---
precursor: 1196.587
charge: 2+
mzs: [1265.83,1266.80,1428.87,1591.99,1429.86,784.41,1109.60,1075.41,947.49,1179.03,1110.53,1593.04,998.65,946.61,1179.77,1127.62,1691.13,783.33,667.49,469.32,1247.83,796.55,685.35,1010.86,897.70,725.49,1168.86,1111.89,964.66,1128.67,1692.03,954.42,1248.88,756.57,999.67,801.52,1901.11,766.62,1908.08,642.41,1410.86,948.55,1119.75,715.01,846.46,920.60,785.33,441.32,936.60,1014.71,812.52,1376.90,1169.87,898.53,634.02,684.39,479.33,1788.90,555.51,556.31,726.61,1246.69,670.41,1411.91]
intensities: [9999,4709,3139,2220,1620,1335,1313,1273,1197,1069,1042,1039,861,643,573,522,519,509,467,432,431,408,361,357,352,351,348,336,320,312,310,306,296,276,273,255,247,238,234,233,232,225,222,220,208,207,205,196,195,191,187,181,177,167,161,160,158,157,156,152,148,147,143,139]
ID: QDEISEVYYPGLTTAHLEQAK (prob. 50%) / QDEISEVYYPGLTATHLEQAK (prob. 45%)
Fragment matches for the leading candidate: y6 at 725.49, y7 at 796.55, y8 at 897.70, y9 at 998.65, y11 at 1168.86, y12 at 1265.83, y13 at 1428.87, y13++ at 715.01, y14 at 1591.99, y15 at 1691.13, y18++ at 1010.86, y19++ at 1075.41, b7 at 801.52, b8 at 964.66, b9 at 1127.62, y12-H2O at 1247.83, y13-H2O at 1410.86, b4-NH3 at 469.32, b6-H2O at 684.39, b6-NH3 at 685.35, b7-H2O at 783.33, b7-NH3 at 784.41, b8-H2O at 946.61, b8-NH3 at 947.49, b9-H2O at 1109.60, b17-NH3 at 1901.11, y6 isotope at 726.61, b7-NH3 isotope at 785.33, y8 isotope at 898.53, b8-NH3 isotope at 948.55, y9 isotope at 999.67, b9 isotope at 1128.67, y11 isotope at 1169.87, y12 isotope at 1266.80, y13 isotope at 1429.86, y14 isotope at 1593.04, y15 isotope at 1692.03

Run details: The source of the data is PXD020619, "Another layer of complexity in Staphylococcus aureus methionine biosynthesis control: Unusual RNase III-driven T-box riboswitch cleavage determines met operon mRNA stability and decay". Derived from Staphylococcus aureus subsp. aureus str. Newman. Sample conditions: strain: Newman; material: cells; medium: chemically defined medium without methionine; treatment: methionine addition after methionine deprivation; dose: 10 mM methionine. Enzymatic digestion was performed using trypsin. Fragment tolerance: 0.5 m/z.